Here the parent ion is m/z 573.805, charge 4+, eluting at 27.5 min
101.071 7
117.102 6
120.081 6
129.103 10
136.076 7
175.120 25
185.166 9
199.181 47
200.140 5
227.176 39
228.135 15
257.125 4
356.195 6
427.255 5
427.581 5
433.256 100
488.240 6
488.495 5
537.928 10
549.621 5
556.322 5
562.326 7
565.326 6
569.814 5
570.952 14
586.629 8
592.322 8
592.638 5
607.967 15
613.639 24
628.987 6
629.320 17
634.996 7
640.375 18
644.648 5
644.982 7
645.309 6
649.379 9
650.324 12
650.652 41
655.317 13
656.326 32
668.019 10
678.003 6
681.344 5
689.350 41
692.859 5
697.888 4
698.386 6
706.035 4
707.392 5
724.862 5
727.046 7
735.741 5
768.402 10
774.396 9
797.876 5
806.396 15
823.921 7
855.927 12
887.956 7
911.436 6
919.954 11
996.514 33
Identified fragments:
199.181: a2
689.350: y16+++
227.176: b2
656.326: y15+++
175.120: y1
613.639: y14+++
806.396: y12++
570.952: y13+++
855.927: y13++
919.954: y14++
537.928: y12+++
774.396: y12-CH4SO++
887.956: y14-CH4SO++
727.046: y17+++
101.071: Imm-Q
136.076: Imm-Y
356.195: int VQQ
911.436: y14-NH3++
797.876: y12-NH3++
724.862: y11++
681.344: y10++
692.859: y11-CH4SO++
Match: LLVQQVYSPVRWEESM[Oxidation]RR, 0.98
Mods: oxidation on M16 | Molecular formula: C101H162N30O29S | Share of listed intensity explained: 42% | Bonds covered: 9 of 17 | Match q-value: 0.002 | From protein: Malonyl CoA-acyl carrier protein transacylase (SAMN02745219_01235, A0A1M6EL53)

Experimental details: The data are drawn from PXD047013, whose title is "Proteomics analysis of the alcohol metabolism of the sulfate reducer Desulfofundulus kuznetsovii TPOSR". Derived from Desulfofundulus sp. TPOSR. Sample details: strain: TPOSR (DSM 110707); genome: GCF_011393055.1; material: cells; treatment: lactate (20 mM) as electron donor; time: mid-exponential phase. The digesting enzyme was trypsin. Spectra were acquired by HCD fragmentation; the instrument was Orbitrap Exploris 480.